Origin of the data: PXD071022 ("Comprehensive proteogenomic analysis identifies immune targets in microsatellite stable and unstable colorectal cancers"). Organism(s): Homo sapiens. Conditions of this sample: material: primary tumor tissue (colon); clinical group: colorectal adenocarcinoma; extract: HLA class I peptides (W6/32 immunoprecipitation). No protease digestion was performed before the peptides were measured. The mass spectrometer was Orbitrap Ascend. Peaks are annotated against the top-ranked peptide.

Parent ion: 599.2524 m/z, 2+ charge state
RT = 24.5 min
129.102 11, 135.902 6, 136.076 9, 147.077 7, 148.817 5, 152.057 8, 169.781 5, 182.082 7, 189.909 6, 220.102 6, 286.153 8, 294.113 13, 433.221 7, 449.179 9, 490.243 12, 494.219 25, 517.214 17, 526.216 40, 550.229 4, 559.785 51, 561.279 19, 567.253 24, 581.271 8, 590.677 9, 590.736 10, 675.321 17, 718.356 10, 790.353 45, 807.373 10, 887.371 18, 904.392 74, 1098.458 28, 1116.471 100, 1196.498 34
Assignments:
- y2, 147.077
- y3, 294.113
- b2, 286.153
- b3, 433.221
- b4, 490.243
- b5, 561.279
- b6, 675.321
- b7, 790.353
- b8, 904.392
- b9^2+, 526.216
- b8-NH3, 887.371
- b9-H2O^2+, 517.214
- parent-CH4SO^2+, 567.253
- parent-NH3^2+, 590.736
Suggested sequence: REFGANDNM(ox)GA (prob. 0.99)
Mods: oxidation on M9
Elemental formula: C47H72N16O19S
Calculated mass: 1196.4880 Da
Intensity explained: 47%
Bond coverage: 8 of 10
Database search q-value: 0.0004
Organism: Homo sapiens
Order not shown by the fragments: R1-E2, G10-A11